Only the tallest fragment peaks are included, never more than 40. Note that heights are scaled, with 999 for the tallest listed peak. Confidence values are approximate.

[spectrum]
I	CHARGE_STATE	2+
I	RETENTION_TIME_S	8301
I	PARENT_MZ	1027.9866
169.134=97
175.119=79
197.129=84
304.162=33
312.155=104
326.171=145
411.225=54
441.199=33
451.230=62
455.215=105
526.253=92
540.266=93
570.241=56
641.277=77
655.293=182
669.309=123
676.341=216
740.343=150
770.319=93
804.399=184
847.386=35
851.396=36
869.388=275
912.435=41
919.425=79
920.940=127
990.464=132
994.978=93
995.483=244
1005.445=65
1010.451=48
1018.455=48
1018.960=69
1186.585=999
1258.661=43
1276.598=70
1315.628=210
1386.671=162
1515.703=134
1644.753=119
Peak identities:
ion	m/z
y1	175.119
y2	304.162
y3	451.230
y6	676.341
y7	804.399
y8	919.425
y9	990.464
y11	1186.585
y12	1315.628
y13	1386.671
y14	1515.703
y15	1644.753
y17++	920.940
b3	312.155
b4	411.225
b5	540.266
b6	669.309
b7	740.343
b8	869.388
int. PV-CO	169.134
int. PV	197.129
int. PVE	326.171
int. DPVE	441.199
int. PVEE	455.215
int. PVEEA	526.253
int. PVEEAE	655.293
Hits:
1) VDPVEEAEPVADQPGAFER: 0.99
Modified residues: none | Formula: C89H135N23O33 | Theoretical neutral mass: 2053.9593 Da | Precursor mass error: -0.3 ppm | Bond coverage: 14 of 18 | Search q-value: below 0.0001 | Order not shown by the fragments: V1-D2, P9-V10, P14-A16

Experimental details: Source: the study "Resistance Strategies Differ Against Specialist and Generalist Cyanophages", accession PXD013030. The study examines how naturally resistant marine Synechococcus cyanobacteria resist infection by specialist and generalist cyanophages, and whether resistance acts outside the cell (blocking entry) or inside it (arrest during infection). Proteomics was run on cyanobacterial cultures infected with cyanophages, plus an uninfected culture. Sample details: organism: Synechococcus; treatment: cyanophage infection. Proteolysis: trypsin. Recorded with HCD fragmentation (instrument: Q Exactive).